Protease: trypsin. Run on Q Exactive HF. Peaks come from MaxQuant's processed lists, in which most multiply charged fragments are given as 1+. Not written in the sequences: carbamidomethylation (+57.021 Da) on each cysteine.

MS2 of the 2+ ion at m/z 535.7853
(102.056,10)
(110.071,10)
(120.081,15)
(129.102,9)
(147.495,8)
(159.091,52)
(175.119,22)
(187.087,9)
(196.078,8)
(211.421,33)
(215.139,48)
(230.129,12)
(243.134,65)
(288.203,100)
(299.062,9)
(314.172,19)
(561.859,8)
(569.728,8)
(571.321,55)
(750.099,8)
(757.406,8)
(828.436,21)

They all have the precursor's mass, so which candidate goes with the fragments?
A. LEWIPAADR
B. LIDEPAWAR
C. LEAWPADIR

C, i.e. LEAWPADIR.

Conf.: 0.99
Ions assigned: 102.056 -> immonium E, 159.091 -> immonium W, 175.119 -> y1, 215.139 -> a2, 243.134 -> b2, 288.203 -> y2, 314.172 -> b3, 571.321 -> y5, 757.406 -> y6, 828.436 -> y7